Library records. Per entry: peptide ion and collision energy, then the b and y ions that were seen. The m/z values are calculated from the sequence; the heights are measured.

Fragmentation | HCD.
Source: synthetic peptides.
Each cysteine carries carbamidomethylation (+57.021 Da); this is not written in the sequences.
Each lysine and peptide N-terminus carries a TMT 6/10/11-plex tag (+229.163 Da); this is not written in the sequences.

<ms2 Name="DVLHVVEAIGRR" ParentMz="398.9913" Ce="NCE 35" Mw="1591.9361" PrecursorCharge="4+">
<peakList>
  <ion Mz="175.119" relInt="28" annotation="y(1)+"/>
  <ion Mz="286.685" relInt="28" annotation="y(5)++"/>
  <ion Mz="345.197" relInt="67" annotation="b(1)+"/>
  <ion Mz="346.205" relInt="22" annotation="y(9)+++"/>
  <ion Mz="347.708" relInt="34" annotation="b(4)++"/>
  <ion Mz="351.206" relInt="10" annotation="y(6)++"/>
  <ion Mz="388.242" relInt="8" annotation="y(3)+"/>
  <ion Mz="397.242" relInt="6" annotation="b(5)++"/>
  <ion Mz="400.741" relInt="68" annotation="y(7)++"/>
  <ion Mz="444.266" relInt="100" annotation="b(2)+"/>
  <ion Mz="450.275" relInt="66" annotation="y(8)++"/>
  <ion Mz="518.804" relInt="18" annotation="y(9)++"/>
  <ion Mz="557.350" relInt="96" annotation="b(3)+"/>
  <ion Mz="572.363" relInt="5" annotation="y(5)+"/>
  <ion Mz="694.409" relInt="8" annotation="b(4)+"/>
  <ion Mz="701.405" relInt="10" annotation="y(6)+"/>
  <ion Mz="800.474" relInt="5" annotation="y(7)+"/>
</peakList>
</ms2>

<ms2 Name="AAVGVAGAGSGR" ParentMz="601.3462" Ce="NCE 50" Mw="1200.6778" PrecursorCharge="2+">
<peakList>
  <ion Mz="175.119" relInt="47" annotation="y(1)+"/>
  <ion Mz="232.140" relInt="12" annotation="y(2)+"/>
  <ion Mz="301.207" relInt="100" annotation="b(1)+"/>
  <ion Mz="319.172" relInt="6" annotation="y(3)+"/>
  <ion Mz="372.244" relInt="84" annotation="b(2)+"/>
  <ion Mz="376.194" relInt="10" annotation="y(4)+"/>
  <ion Mz="447.231" relInt="6" annotation="y(5)+"/>
  <ion Mz="471.313" relInt="27" annotation="b(3)+"/>
  <ion Mz="504.252" relInt="8" annotation="y(6)+"/>
  <ion Mz="528.334" relInt="80" annotation="b(4)+"/>
  <ion Mz="575.290" relInt="9" annotation="y(7)+"/>
  <ion Mz="627.403" relInt="29" annotation="b(5)+"/>
  <ion Mz="674.358" relInt="3" annotation="y(8)+"/>
  <ion Mz="698.440" relInt="8" annotation="b(6)+"/>
  <ion Mz="731.379" relInt="8" annotation="y(9)+"/>
  <ion Mz="755.461" relInt="10" annotation="b(7)+"/>
  <ion Mz="826.498" relInt="1" annotation="b(8)+"/>
  <ion Mz="830.448" relInt="4" annotation="y(10)+"/>
  <ion Mz="883.520" relInt="1" annotation="b(9)+"/>
  <ion Mz="901.485" relInt="5" annotation="y(11)+"/>
</peakList>
</ms2>

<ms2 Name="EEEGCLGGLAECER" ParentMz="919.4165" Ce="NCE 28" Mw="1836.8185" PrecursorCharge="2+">
<peakList>
  <ion Mz="175.119" relInt="95" annotation="y(1)+"/>
  <ion Mz="304.162" relInt="12" annotation="y(2)+"/>
  <ion Mz="359.213" relInt="84" annotation="b(1)+"/>
  <ion Mz="464.192" relInt="78" annotation="y(3)+"/>
  <ion Mz="488.255" relInt="91" annotation="b(2)+"/>
  <ion Mz="593.235" relInt="27" annotation="y(4)+"/>
  <ion Mz="617.298" relInt="100" annotation="b(3)+"/>
  <ion Mz="664.272" relInt="31" annotation="y(5)+"/>
  <ion Mz="674.319" relInt="17" annotation="b(4)+"/>
  <ion Mz="777.356" relInt="11" annotation="y(6)+"/>
  <ion Mz="834.350" relInt="81" annotation="b(5)+"/>
  <ion Mz="891.399" relInt="78" annotation="y(8)+"/>
  <ion Mz="947.434" relInt="53" annotation="b(6)+"/>
  <ion Mz="1004.456" relInt="61" annotation="b(7)+"/>
  <ion Mz="1061.477" relInt="34" annotation="b(8)+"/>
  <ion Mz="1174.561" relInt="42" annotation="b(9)+"/>
  <ion Mz="1221.535" relInt="66" annotation="y(11)+"/>
  <ion Mz="1245.598" relInt="27" annotation="b(10)+"/>
  <ion Mz="1374.641" relInt="31" annotation="b(11)+"/>
  <ion Mz="1479.620" relInt="25" annotation="y(13)+"/>
  <ion Mz="1663.714" relInt="11" annotation="b(13)+"/>
</peakList>
</ms2>

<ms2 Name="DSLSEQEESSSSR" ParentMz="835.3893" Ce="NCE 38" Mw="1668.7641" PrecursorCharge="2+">
<peakList>
  <ion Mz="175.119" relInt="51" annotation="y(1)+"/>
  <ion Mz="262.151" relInt="11" annotation="y(2)+"/>
  <ion Mz="345.197" relInt="100" annotation="b(1)+"/>
  <ion Mz="349.183" relInt="12" annotation="y(3)+"/>
  <ion Mz="432.229" relInt="53" annotation="b(2)+"/>
  <ion Mz="436.215" relInt="15" annotation="y(4)+"/>
  <ion Mz="523.247" relInt="67" annotation="y(5)+"/>
  <ion Mz="545.313" relInt="51" annotation="b(3)+"/>
  <ion Mz="632.345" relInt="35" annotation="b(4)+"/>
  <ion Mz="652.290" relInt="44" annotation="y(6)+"/>
  <ion Mz="761.388" relInt="57" annotation="b(5)+"/>
  <ion Mz="781.332" relInt="15" annotation="y(7)+"/>
  <ion Mz="889.446" relInt="36" annotation="b(6)+"/>
  <ion Mz="909.391" relInt="32" annotation="y(8)+"/>
  <ion Mz="1018.489" relInt="36" annotation="b(7)+"/>
  <ion Mz="1038.433" relInt="13" annotation="y(9)+"/>
  <ion Mz="1125.465" relInt="32" annotation="y(10)+"/>
  <ion Mz="1147.532" relInt="26" annotation="b(8)+"/>
  <ion Mz="1234.564" relInt="7" annotation="b(9)+"/>
  <ion Mz="1238.550" relInt="16" annotation="y(11)+"/>
  <ion Mz="1321.596" relInt="4" annotation="b(10)+"/>
  <ion Mz="1325.582" relInt="40" annotation="y(12)+"/>
</peakList>
</ms2>

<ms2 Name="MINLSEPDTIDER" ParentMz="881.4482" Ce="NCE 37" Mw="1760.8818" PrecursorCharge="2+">
<peakList>
  <ion Mz="175.119" relInt="47" annotation="y(1)+"/>
  <ion Mz="304.162" relInt="100" annotation="y(2)+"/>
  <ion Mz="361.211" relInt="58" annotation="b(1)+"/>
  <ion Mz="419.188" relInt="6" annotation="y(3)+"/>
  <ion Mz="474.295" relInt="27" annotation="b(2)+"/>
  <ion Mz="588.338" relInt="44" annotation="b(3)+"/>
  <ion Mz="633.320" relInt="57" annotation="y(5)+"/>
  <ion Mz="701.422" relInt="20" annotation="b(4)+"/>
  <ion Mz="788.454" relInt="20" annotation="b(5)+"/>
  <ion Mz="845.400" relInt="39" annotation="y(7)+"/>
  <ion Mz="917.496" relInt="38" annotation="b(6)+"/>
  <ion Mz="974.443" relInt="8" annotation="y(8)+"/>
  <ion Mz="1061.475" relInt="10" annotation="y(9)+"/>
  <ion Mz="1129.576" relInt="16" annotation="b(8)+"/>
  <ion Mz="1174.559" relInt="9" annotation="y(10)+"/>
  <ion Mz="1230.624" relInt="4" annotation="b(9)+"/>
  <ion Mz="1288.602" relInt="14" annotation="y(11)+"/>
  <ion Mz="1401.686" relInt="13" annotation="y(12)+"/>
  <ion Mz="1458.735" relInt="5" annotation="b(11)+"/>
</peakList>
</ms2>

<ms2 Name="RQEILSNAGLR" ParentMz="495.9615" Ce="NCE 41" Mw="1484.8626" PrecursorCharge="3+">
<peakList>
  <ion Mz="175.119" relInt="66" annotation="y(1)+"/>
  <ion Mz="193.639" relInt="14" annotation="b(1)++"/>
  <ion Mz="257.669" relInt="11" annotation="b(2)++"/>
  <ion Mz="288.203" relInt="4" annotation="y(2)+"/>
  <ion Mz="322.190" relInt="100" annotation="b(3)++"/>
  <ion Mz="345.224" relInt="14" annotation="y(3)+"/>
  <ion Mz="378.732" relInt="19" annotation="b(4)++"/>
  <ion Mz="386.271" relInt="12" annotation="b(1)+"/>
  <ion Mz="416.262" relInt="18" annotation="y(4)+"/>
  <ion Mz="435.274" relInt="16" annotation="b(5)++"/>
  <ion Mz="478.790" relInt="21" annotation="b(6)++"/>
  <ion Mz="514.330" relInt="2" annotation="b(2)+"/>
  <ion Mz="530.305" relInt="19" annotation="y(5)+"/>
  <ion Mz="535.811" relInt="58" annotation="b(7)++"/>
  <ion Mz="571.330" relInt="13" annotation="b(8)++"/>
  <ion Mz="599.841" relInt="19" annotation="b(9)++"/>
  <ion Mz="617.337" relInt="53" annotation="y(6)+"/>
  <ion Mz="643.372" relInt="12" annotation="b(3)+"/>
  <ion Mz="656.383" relInt="4" annotation="b(10)++"/>
  <ion Mz="730.421" relInt="27" annotation="y(7)+"/>
  <ion Mz="756.457" relInt="6" annotation="b(4)+"/>
  <ion Mz="843.505" relInt="9" annotation="y(8)+"/>
  <ion Mz="869.541" relInt="2" annotation="b(5)+"/>
  <ion Mz="956.573" relInt="2" annotation="b(6)+"/>
  <ion Mz="972.547" relInt="4" annotation="y(9)+"/>
  <ion Mz="1070.616" relInt="2" annotation="b(7)+"/>
  <ion Mz="1100.606" relInt="3" annotation="y(10)+"/>
  <ion Mz="1198.674" relInt="2" annotation="b(9)+"/>
</peakList>
</ms2>

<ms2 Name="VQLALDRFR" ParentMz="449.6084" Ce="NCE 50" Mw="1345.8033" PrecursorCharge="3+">
<peakList>
  <ion Mz="175.119" relInt="62" annotation="y(1)+"/>
  <ion Mz="239.648" relInt="13" annotation="y(3)++"/>
  <ion Mz="297.161" relInt="1" annotation="y(4)++"/>
  <ion Mz="322.187" relInt="38" annotation="y(2)+"/>
  <ion Mz="329.239" relInt="100" annotation="b(1)+"/>
  <ion Mz="457.297" relInt="88" annotation="b(2)+"/>
  <ion Mz="478.288" relInt="4" annotation="y(3)+"/>
  <ion Mz="570.381" relInt="11" annotation="b(3)+"/>
  <ion Mz="641.418" relInt="3" annotation="b(4)+"/>
</peakList>
</ms2>

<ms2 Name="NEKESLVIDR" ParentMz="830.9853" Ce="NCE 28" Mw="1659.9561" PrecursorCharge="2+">
<peakList>
  <ion Mz="175.119" relInt="100" annotation="y(1)+"/>
  <ion Mz="290.146" relInt="7" annotation="y(2)+"/>
  <ion Mz="344.213" relInt="8" annotation="b(1)+"/>
  <ion Mz="403.230" relInt="6" annotation="y(3)+"/>
  <ion Mz="473.256" relInt="11" annotation="b(2)+"/>
  <ion Mz="502.298" relInt="6" annotation="y(4)+"/>
  <ion Mz="523.798" relInt="14" annotation="b(5)++"/>
  <ion Mz="580.340" relInt="31" annotation="b(6)++"/>
  <ion Mz="594.861" relInt="13" annotation="y(8)++"/>
  <ion Mz="615.382" relInt="5" annotation="y(5)+"/>
  <ion Mz="629.874" relInt="37" annotation="b(7)++"/>
  <ion Mz="659.382" relInt="4" annotation="y(9)++"/>
  <ion Mz="686.416" relInt="13" annotation="b(8)++"/>
  <ion Mz="702.414" relInt="23" annotation="y(6)+"/>
  <ion Mz="743.930" relInt="41" annotation="b(9)++"/>
  <ion Mz="959.556" relInt="14" annotation="b(4)+"/>
  <ion Mz="1046.588" relInt="8" annotation="b(5)+"/>
  <ion Mz="1159.672" relInt="13" annotation="b(6)+"/>
  <ion Mz="1188.715" relInt="9" annotation="y(8)+"/>
  <ion Mz="1258.741" relInt="13" annotation="b(7)+"/>
  <ion Mz="1317.758" relInt="5" annotation="y(9)+"/>
  <ion Mz="1371.825" relInt="4" annotation="b(8)+"/>
  <ion Mz="1486.852" relInt="62" annotation="b(9)+"/>
</peakList>
</ms2>